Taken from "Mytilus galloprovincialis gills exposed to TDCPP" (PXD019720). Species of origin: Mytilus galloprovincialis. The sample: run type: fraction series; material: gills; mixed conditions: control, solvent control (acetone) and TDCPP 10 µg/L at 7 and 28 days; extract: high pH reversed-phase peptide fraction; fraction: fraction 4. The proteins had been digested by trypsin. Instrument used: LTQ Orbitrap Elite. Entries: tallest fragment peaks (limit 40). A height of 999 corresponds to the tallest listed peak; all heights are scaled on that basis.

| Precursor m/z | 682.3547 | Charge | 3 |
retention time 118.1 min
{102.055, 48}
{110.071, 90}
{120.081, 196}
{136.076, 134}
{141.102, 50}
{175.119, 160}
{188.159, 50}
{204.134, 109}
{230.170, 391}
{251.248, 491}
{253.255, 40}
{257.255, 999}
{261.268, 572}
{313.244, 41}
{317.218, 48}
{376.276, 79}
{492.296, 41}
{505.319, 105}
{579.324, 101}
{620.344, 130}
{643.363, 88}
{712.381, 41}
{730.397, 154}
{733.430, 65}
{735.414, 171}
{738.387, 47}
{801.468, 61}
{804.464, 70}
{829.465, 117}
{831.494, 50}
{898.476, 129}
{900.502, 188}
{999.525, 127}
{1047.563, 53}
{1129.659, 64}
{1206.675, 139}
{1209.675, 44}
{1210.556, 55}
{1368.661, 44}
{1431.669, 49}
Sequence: (tmt)-LDRESSETYGVSVFAR, strong
Monoisotopic mass: 2044.0428 Da
Precursor mass error: -0.3 ppm
Explained intensity: 27%
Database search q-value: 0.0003
Taxon: Mytilus galloprovincialis
Precursor neutral mass: 2044.042 Da
Order taken from the database: L1-R3, E4-E7, G10-V11, V13-A15
Identified fragments: 175.119: y(1); 492.296: y(4); 579.324: y(5); 735.414: y(7); 898.476: y(8); 999.525: y(9); 1431.669: y(13); 102.055: Imm-E; 120.081: Imm-F; 136.076: Imm-Y; 230.170: cleaved tag